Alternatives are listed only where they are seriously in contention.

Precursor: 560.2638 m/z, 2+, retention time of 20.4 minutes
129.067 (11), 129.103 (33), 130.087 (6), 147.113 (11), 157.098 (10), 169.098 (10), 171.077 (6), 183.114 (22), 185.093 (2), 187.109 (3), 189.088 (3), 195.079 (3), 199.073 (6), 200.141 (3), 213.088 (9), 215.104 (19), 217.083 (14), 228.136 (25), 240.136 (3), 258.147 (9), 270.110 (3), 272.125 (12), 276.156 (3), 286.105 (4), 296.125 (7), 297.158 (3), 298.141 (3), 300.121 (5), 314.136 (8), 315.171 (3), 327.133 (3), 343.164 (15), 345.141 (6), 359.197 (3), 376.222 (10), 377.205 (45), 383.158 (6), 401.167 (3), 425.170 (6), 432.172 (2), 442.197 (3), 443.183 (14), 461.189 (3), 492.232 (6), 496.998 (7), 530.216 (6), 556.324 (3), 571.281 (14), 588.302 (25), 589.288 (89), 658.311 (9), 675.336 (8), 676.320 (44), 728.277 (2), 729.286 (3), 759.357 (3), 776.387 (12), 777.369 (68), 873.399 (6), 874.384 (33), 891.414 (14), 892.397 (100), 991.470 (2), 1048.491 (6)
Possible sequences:
1) AGVDTSPDTQ[+0.9840]K, almost certain
Mods: deamidation on Q10 | Formula: C45H74N12O21 | From protein: Thioredoxin reductase 2, mitochondrial (TXNRD2, Q9NNW7) | Organism: Homo sapiens
Peaks accounted for: 129.067 is b2+, 129.103 is y1-H2O+, 130.087 is y1-NH3+, 147.113 is y1+, 157.098 is int. GV, 171.077 is int. TS-H2O, 185.093 is int. SP, 187.109 is int. VD-CO, 189.088 is int. TS, 199.073 is int. DT-H2O, 200.141 is a3+, 213.088 is int. PD, 215.104 is int. VD, 217.083 is int. DT, 228.136 is b3+, 258.147 is y2-H2O+, 272.125 is int. GVD, 276.156 is y2+, 296.125 is int. PDT-H2O, 300.121 is int. SPD, 314.136 is int. PDT, 315.171 is a4+, 343.164 is b4+, 359.197 is y3-H2O+, 377.205 is y3+, 401.167 is int. DTSP, 443.183 is int. PDTQ[+0.9840], 492.232 is y4+, 571.281 is y5-H2O+, 589.288 is y5+, 658.311 is y6-H2O+, 676.320 is y6+, 759.357 is y7-H2O+, 777.369 is y7+, 874.384 is y8-H2O+, 892.397 is y8+, 991.470 is y9+, 1048.491 is y10+

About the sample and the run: This sample is of Homo sapiens origin. Enzyme: trypsin. Peptide fragmentation: HCD.